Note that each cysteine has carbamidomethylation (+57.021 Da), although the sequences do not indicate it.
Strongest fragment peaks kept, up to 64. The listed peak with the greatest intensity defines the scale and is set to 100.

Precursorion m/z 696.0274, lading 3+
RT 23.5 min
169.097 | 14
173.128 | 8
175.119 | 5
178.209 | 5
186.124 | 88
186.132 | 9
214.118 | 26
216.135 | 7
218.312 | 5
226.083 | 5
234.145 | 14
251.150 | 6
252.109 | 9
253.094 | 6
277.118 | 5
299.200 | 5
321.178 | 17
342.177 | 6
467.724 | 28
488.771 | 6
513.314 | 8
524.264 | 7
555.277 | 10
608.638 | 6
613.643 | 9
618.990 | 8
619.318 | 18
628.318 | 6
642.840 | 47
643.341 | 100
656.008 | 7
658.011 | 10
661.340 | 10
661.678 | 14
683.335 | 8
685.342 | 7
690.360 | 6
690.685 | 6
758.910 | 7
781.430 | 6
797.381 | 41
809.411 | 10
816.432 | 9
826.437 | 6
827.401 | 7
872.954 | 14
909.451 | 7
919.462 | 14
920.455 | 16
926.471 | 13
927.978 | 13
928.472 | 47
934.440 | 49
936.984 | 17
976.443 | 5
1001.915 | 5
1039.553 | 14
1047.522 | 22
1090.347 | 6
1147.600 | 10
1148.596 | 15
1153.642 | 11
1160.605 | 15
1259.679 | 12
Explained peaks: 186.124 [a2], 934.440 [y8], 928.472 [y16-NH3²⁺], 797.381 [y7], 467.724 [y8²⁺], 214.118 [b2], 1047.522 [y9], 936.984 [y16²⁺], 321.178 [y3], 1160.605 [y10], 234.145 [y2], 872.954 [y15²⁺], 1039.553 [b9], 926.471 [b8], 927.978 [y16-H2O²⁺], 1259.679 [y11], 555.277 [y5], 658.011 [y17³⁺], 252.109 [int HN], 683.335 [y6], 827.401 [b7], 216.135 [y2-H2O], 524.264 [y9²⁺], 909.451 [b8-NH3], 758.910 [y13²⁺], 342.177 [b3], 251.150 [int LH]
Assignment: NVQNNKEVLLHNQSFSSK (confidence 99%)
Modified residues: none; Elemental formula: C89H144N28O30; Theoretical neutral mass: 2085.0603 Da; Precursor mass error: +0.0 ppm; Intensity explained: 54%; Protein match: Chitinase ChiA (chiA, A5FB63); Protein positions: 1537-1554

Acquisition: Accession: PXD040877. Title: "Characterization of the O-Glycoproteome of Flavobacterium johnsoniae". Sample organism: Flavobacterium johnsoniae UW101. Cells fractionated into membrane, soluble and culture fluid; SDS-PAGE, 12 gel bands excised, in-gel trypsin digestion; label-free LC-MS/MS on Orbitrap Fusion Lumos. Conditions of this sample: strain: UW101; extract: SDS-PAGE gel bands, trypsin digest. The digestion used trypsin. Acquisition instrument: Orbitrap Fusion Lumos.